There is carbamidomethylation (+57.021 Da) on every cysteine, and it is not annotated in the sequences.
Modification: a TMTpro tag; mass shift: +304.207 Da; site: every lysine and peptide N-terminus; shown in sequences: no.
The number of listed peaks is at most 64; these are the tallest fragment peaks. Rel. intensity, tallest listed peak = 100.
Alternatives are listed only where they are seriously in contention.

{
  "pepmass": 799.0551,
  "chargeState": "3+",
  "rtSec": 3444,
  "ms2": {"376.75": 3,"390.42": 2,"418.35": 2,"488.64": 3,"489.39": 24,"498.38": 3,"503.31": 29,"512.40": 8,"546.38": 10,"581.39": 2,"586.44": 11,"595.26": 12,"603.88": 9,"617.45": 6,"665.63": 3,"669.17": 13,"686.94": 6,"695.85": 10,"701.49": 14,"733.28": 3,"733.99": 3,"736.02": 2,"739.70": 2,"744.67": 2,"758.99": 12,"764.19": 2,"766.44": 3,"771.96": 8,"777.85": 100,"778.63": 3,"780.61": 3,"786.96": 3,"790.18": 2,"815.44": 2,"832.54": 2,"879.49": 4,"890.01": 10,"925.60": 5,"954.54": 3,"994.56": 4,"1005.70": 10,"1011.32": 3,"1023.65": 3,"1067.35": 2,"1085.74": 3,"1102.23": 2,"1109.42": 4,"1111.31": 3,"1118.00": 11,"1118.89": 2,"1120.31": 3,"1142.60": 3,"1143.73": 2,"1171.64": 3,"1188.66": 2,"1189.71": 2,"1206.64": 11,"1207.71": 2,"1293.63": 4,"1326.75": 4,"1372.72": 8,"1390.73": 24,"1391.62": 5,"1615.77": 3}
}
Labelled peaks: 617.45: y5; 879.49: y7; 994.56: y8; 1206.64: y10; 603.88: y10²⁺; 1293.63: y11; 1390.73: y12; 695.85: y12²⁺; 1615.77: y15; 925.60: y17²⁺; 418.35: b1; 780.61: b4; 1005.70: b7; 503.31: b7²⁺; 1189.71: b9; 701.49: b11²⁺; 758.99: b12²⁺; 832.54: b13²⁺; 890.01: b14²⁺; 954.54: b15²⁺; 1111.31: b18²⁺; 1188.66: y10-H2O; 1372.72: y12-H2O; 686.94: y12-H2O²⁺; 1085.74: b8-NH3; 586.44: b9-H2O²⁺; 1102.23: b18-H2O²⁺; 390.42: a1; 546.38: b2 or y9-H2O²⁺; 1207.71: y10 M+1; 1391.62: y12 M+1
Peptide call: LQPHD[-18.0106]GAPSPDDM[+15.9949]DELLSR
Chance of being right: 0.75
Not ruled out: LQPHDGAPS[-18.0106]PDDM[+15.9949]DELLSR - 0.05
Too few site-determining ions to place the modification firmly.
Protein match: Crp/Fnr family transcriptional regulator (DEJ46_12835, A0A5P2ASQ0) | Precursor neutral mass: 2394.143 Da

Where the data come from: Origin (species): Streptomyces venezuelae. Sample details: strain: NRRL B-65442; material: mycelium from agar colonies; time: 5 days; mixed channels: wild type and mtrA deletion, each on MYM agar and R2YE agar; genome: NZ_CP018074.1. Digestion: trypsin. Fragmentation was carried out by CID, with Orbitrap Eclipse as the instrument. Fragment tolerance: 0.5 m/z.